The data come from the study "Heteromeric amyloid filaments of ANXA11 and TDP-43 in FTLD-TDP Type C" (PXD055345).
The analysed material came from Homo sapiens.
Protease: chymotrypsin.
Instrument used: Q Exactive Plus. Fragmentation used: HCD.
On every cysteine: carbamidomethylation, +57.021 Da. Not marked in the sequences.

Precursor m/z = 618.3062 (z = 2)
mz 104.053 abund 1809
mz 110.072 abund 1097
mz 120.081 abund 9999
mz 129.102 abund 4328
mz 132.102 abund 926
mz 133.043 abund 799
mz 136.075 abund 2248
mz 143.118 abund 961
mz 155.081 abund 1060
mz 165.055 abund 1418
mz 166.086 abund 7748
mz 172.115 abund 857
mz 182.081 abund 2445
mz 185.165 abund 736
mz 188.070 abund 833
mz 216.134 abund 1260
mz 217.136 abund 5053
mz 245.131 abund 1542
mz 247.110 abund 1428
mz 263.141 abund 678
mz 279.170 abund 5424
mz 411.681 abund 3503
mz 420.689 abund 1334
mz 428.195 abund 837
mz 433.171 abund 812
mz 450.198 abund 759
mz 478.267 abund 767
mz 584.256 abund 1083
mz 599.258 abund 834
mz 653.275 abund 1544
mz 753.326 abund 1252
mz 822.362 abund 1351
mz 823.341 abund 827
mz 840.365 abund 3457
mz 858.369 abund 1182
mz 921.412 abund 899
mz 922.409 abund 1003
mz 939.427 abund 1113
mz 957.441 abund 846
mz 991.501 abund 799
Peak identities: 166.086 (y1); 279.170 (y2); 155.081 (b2); 428.195 (b4); 599.258 (b6); 858.369 (b9); 957.441 (b10); 653.275 (b7-NH3); 753.326 (b8-H2O); 840.365 (b9-H2O); 939.427 (b10-H2O); 120.081 (immonium F); 133.043 (immonium C(cam))
Suggested sequence: GPLCNGATSVLF
ID confidence: confident, 99%
Also possible: none close
Molecular formula: C54H86N14O17S; Calculated mass: 1234.6016 Da; Share of listed intensity explained: 47%; Backbone bonds with an ion: 6 of 11; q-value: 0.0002